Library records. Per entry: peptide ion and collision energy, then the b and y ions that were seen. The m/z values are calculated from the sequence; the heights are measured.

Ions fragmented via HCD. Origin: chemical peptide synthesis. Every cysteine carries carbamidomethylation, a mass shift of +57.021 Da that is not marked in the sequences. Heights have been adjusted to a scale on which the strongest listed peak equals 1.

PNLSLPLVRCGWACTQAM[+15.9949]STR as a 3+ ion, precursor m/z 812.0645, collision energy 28
175.1190 (0.05)[y1] 212.1030 (0.56)[b2] 325.1870 (0.30)[b3] 412.2191 (0.17)[b4] 510.2341 (0.01)[y4]
525.3031 (0.11)[b5] 581.2712 (0.02)[y5] 709.3298 (0.02)[y6] 732.8926 (0.01)[b13++] 810.3774 (0.03)[y7]
850.3767 (0.03)[y14++] 906.9188 (0.03)[y15++] 955.4451 (1.00)[y16++] 970.4081 (0.03)[y8] 1011.9872 (0.18)[y17++]
1055.5032 (0.34)[y18++] 1112.0452 (0.19)[y19++] 1169.0667 (0.13)[y20++]

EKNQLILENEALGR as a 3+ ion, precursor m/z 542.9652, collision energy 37
175.1190 (0.19)[y1] 232.1404 (0.34)[y2] 258.1448 (0.06)[b2] 307.1689 (0.03)[b5++] 345.2245 (0.46)[y3]
416.2616 (0.90)[y4] 500.2463 (0.11)[b4] 545.3042 (0.40)[y5] 613.3304 (0.23)[b5] 659.3471 (1.00)[y6]
726.4145 (0.18)[b6] 788.3897 (0.73)[y7] 839.4985 (0.03)[b7] 901.4738 (0.66)[y8] 1014.5579 (0.08)[y9]

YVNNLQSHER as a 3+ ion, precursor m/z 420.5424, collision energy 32
175.1190 (0.24)[y1] 221.1139 (0.04)[y3++] 263.1390 (0.16)[b2] 264.6299 (0.04)[y4++] 304.1616 (0.20)[y2]
328.6592 (0.03)[y5++] 377.1819 (0.03)[b3] 385.2012 (0.14)[y6++] 441.2205 (0.26)[y3] 442.2227 (0.20)[y7++]
491.2249 (0.17)[b4] 499.2441 (0.33)[y8++] 528.2525 (1.00)[y4] 548.7783 (0.10)[y9++] 604.3090 (0.02)[b5]
656.3110 (0.98)[y5] 769.3951 (0.46)[y6] 883.4380 (0.17)[y7] 997.4810 (0.04)[y8]

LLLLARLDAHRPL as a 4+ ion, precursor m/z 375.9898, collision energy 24
132.1019 (0.01)[y1] 227.1754 (0.15)[b2] 229.1547 (0.03)[y2] 261.6610 (0.04)[y4++] 297.1795 (0.16)[y5++]
340.2595 (0.01)[b3] 350.2052 (0.01)[y9+++] 385.2558 (0.03)[y3] 387.8999 (0.08)[y10+++] 411.2350 (0.01)[y7++]
425.5946 (0.55)[y11+++] 463.2892 (0.14)[y12+++] 489.2856 (0.01)[y8++] 522.3147 (0.02)[y4] 524.8041 (0.48)[y9++]
581.3462 (1.00)[y10++] 593.3518 (0.03)[y5] 637.8882 (0.24)[y11++] 708.3787 (0.01)[y6]

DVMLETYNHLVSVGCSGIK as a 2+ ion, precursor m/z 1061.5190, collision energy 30
147.1128 (0.19)[y1] 215.1026 (0.47)[b2] 317.2183 (0.16)[y3] 346.1431 (0.75)[b3] 404.2504 (0.23)[y4]
459.2272 (0.24)[b4] 564.2810 (0.08)[y5] 588.2698 (0.15)[b5] 621.3025 (0.82)[y6] 689.3174 (0.19)[b6]
720.3709 (0.24)[y7] 767.8878 (0.32)[y14++] 807.4029 (1.00)[y8] 832.4091 (0.24)[y15++] 888.9511 (0.31)[y16++]
906.4713 (0.57)[y9] 954.4713 (0.43)[y17++] 1004.0056 (0.08)[y18++] 1019.5554 (0.44)[y10] 1103.4827 (0.30)[b9]
1156.6143 (0.47)[y11] 1216.5667 (0.26)[b10] 1270.6572 (0.38)[y12] 1315.6351 (0.41)[b11] 1433.7206 (0.25)[y13]
1534.7682 (0.22)[y14] 1663.8108 (0.15)[y15]

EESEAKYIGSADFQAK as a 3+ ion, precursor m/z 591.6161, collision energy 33
147.1128 (0.34)[y1] 218.1499 (0.23)[y2] 259.0925 (0.18)[b2] 346.2085 (0.17)[y3] 493.2769 (0.34)[y4]
608.3038 (0.56)[y5] 614.3220 (0.12)[y11++] 649.8406 (0.12)[y12++] 679.3409 (0.43)[y6] 757.8779 (0.19)[y14++]
766.3730 (0.23)[y7] 823.3945 (1.00)[y8] 837.3625 (0.09)[b7] 936.4785 (0.33)[y9] 1099.5419 (0.16)[y10]